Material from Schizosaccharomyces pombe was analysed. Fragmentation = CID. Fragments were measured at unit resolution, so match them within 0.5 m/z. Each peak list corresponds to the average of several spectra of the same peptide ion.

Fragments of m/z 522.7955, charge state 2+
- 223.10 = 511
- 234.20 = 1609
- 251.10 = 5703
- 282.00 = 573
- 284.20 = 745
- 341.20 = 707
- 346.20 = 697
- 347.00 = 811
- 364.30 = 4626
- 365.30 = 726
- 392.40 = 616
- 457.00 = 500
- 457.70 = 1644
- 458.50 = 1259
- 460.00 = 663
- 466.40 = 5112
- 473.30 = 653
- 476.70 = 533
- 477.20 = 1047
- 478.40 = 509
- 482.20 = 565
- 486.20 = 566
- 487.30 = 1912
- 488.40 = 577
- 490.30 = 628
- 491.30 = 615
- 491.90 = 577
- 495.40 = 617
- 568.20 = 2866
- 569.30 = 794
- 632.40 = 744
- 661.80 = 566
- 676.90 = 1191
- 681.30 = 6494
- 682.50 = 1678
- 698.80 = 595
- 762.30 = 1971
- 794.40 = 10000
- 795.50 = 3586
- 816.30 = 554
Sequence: IHILGSNYK, confident, 99%
PTMs: none
Theoretical neutral mass: 1043.5764 Da
Explained intensity: 65%
From protein: Sec14 cytosolic factor (sec14, Q10137)
Residues: 235-243
Taxon: Schizosaccharomyces pombe
Order taken from the database: G5-K9
Peak identities:
- 223.10 = 511 a2
- 234.20 = 1609 n/a
- 251.10 = 5703 b2
- 282.00 = 573 n/a
- 284.20 = 745 n/a
- 341.20 = 707 y6++
- 346.20 = 697 b3-H2O
- 347.00 = 811 n/a
- 364.30 = 4626 b3
- 365.30 = 726 b3 M+1
- 392.40 = 616 n/a
- 457.00 = 500 n/a
- 457.70 = 1644 n/a
- 458.50 = 1259 n/a
- 460.00 = 663 n/a
- 466.40 = 5112 y8++
- 473.30 = 653 n/a
- 476.70 = 533 n/a
- 477.20 = 1047 b4
- 478.40 = 509 n/a
- 482.20 = 565 n/a
- 486.20 = 566 n/a
- 487.30 = 1912 n/a
- 488.40 = 577 n/a
- 490.30 = 628 n/a
- 491.30 = 615 n/a
- 491.90 = 577 n/a
- 495.40 = 617 n/a
- 568.20 = 2866 y5
- 569.30 = 794 y5 M+1
- 632.40 = 744 n/a
- 661.80 = 566 n/a
- 676.90 = 1191 n/a
- 681.30 = 6494 y6
- 682.50 = 1678 n/a
- 698.80 = 595 n/a
- 762.30 = 1971 n/a
- 794.40 = 10000 y7
- 795.50 = 3586 y7 M+1
- 816.30 = 554 n/a